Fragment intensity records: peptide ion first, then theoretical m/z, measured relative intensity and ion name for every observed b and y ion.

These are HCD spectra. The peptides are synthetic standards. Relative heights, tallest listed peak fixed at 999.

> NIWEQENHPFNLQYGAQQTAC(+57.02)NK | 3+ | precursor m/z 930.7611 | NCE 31
147.113	131	y1
228.134	578	b2
261.156	179	y2
421.186	457	y3
492.223	121	y4
593.271	390	y5
721.330	349	y6
849.388	173	y7
870.412	102	y15^2
920.425	129	y8
977.447	999	y9
1051.459	138	b8
1140.510	701	y10
1189.035	298	y20^2
1268.569	123	y11
1282.075	364	y21^2
1409.623	117	b11
1739.817	114	y15

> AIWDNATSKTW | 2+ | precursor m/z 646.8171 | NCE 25
185.128	287	b2
205.097	496	y1
306.145	413	y2
371.208	84	b3
434.240	118	y3
486.235	86	b4
494.248	55	b9^2
521.272	202	y4
544.772	48	b10^2
554.757	999	y9^2
600.278	65	b5
611.299	38	y10^2
622.320	380	y5
671.315	152	b6
693.357	208	y6
772.362	58	b7
807.400	345	y7
859.394	52	b8
922.427	504	y8
987.489	122	b9
1088.537	369	b10
1108.506	789	y9

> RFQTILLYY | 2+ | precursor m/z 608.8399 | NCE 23
182.081	273	y1
323.687	16	b5^2
345.145	446	y2
380.229	139	b6^2
432.235	17	b3
436.771	239	b7^2
458.229	29	y3
518.303	97	b8^2
571.313	34	y4
646.367	93	b5
759.451	286	b6
872.535	999	b7
1035.599	254	b8

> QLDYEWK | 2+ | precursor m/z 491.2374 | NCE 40
147.113	554	y1
242.150	33	b2
313.153	12	y4^2
333.192	999	y2
357.177	23	b3
462.235	141	y3
520.240	7	b4
625.298	170	y4
740.325	198	y5
835.362	5	b6
853.409	20	y6

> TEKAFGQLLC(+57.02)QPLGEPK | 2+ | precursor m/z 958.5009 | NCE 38
147.113	233	y1
231.098	156	b2
244.166	999	y2
359.193	53	b3
430.230	759	y4
577.298	128	b5
640.366	742	y6
762.378	30	b7
875.462	104	b8
928.456	147	y8
1041.540	142	y9
1154.624	45	y10
1339.704	53	y12

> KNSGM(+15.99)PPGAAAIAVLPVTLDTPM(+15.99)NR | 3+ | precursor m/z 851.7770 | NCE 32
175.119	130	y1
289.162	27	y2
387.199	26	b4
393.184	13	b8^2
428.703	72	b9^2
464.221	369	b10^2
499.740	999	b11^2
533.250	246	y4
534.234	300	b5
556.282	786	b12^2
580.292	266	y10^2
591.800	929	b13^2
634.298	495	y5
636.834	76	y11^2
641.335	219	b14^2
697.877	32	b15^2
749.325	225	y6
856.398	65	b9
862.409	130	y7
927.435	105	b10
963.456	276	y8
998.472	674	b11
1062.525	61	y9
1111.556	60	b12
1112.577	44	y22^2
1159.578	880	y10
1182.594	147	b13
1272.662	61	y11
1281.662	68	b14
1394.746	76	b15

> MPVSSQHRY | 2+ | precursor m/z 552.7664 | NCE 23
229.101	80	b2
328.169	243	b3
438.720	188	y7^2
462.229	252	b8^2
475.241	111	y3
487.246	999	y8^2
690.332	108	y5
777.364	550	y6
876.432	298	y7
973.485	283	y8

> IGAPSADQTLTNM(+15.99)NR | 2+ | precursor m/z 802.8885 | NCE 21
171.113	18	b2
175.119	15	y1
242.150	26	b3
289.162	17	y2
339.203	12	b4
426.235	13	b5
436.197	25	y3
497.272	44	b6
550.240	58	y4
612.299	53	b7
651.288	114	y5
682.317	999	y12^2
717.836	196	y13^2
740.357	31	b8
746.346	70	y14^2
764.372	63	y6
841.405	30	b9
865.420	65	y7
954.489	45	b10
993.478	56	y8
1055.537	16	b11
1108.505	64	y9
1169.580	8	b12
1179.542	24	y10
1266.574	21	y11
1316.615	5	b13
1363.627	29	y12
1430.658	8	b14

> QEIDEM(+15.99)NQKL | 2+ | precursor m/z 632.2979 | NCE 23
132.102	99	y1
258.108	533	b2
260.197	359	y2
371.193	147	b3
388.255	59	y3
447.205	87	y7^2
486.219	78	b4
502.298	221	y4
503.747	291	y8^2
566.751	83	b9^2
568.269	16	y9^2
615.262	275	b5
649.334	310	y5
762.297	85	b6
778.376	354	y6
893.403	999	y7
1004.399	90	b8
1006.487	761	y8
1135.530	87	y9

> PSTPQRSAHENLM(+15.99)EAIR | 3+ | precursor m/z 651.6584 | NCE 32
175.119	175	y1
185.092	230	b2
286.140	110	b3
288.203	26	y2
359.240	124	y3
413.214	17	b8^2
481.744	276	b9^2
488.283	93	y4
511.251	22	b5
546.265	292	b10^2
564.777	97	y9^2
603.286	331	b11^2
635.318	198	y5
659.829	94	b12^2
733.346	56	b13^2
748.402	87	y6
754.384	24	b7
785.891	47	y13^2
797.868	28	b14^2
825.421	188	b8
833.386	85	b15^2
834.418	999	y14^2
862.445	209	y7
884.942	356	y15^2
889.928	22	b16^2
928.458	608	y16^2
962.480	76	b9
991.488	121	y8

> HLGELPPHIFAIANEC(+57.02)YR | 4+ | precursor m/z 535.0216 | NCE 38
175.119	214	y1
251.150	315	b2
308.172	12	b3
324.179	179	b6^2
338.182	193	y2
372.706	15	b7^2
437.214	87	b4
441.235	999	b8^2
497.777	389	b9^2
498.213	254	y3
547.291	10	b15^3
550.298	307	b5
571.311	278	b10^2
606.830	254	b11^2
627.255	203	y4
647.351	66	b6
663.372	81	b12^2
741.298	243	y5
744.404	153	b7
812.336	102	y6
881.463	100	b8

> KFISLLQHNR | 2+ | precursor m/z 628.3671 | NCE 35
175.119	999	y1
276.171	179	b2
289.162	92	y2
389.255	111	b3
426.221	167	y3
434.243	64	y7^2
490.785	39	y8^2
554.279	167	y4
564.320	44	y9^2
667.363	294	y5
780.448	161	y6
867.480	725	y7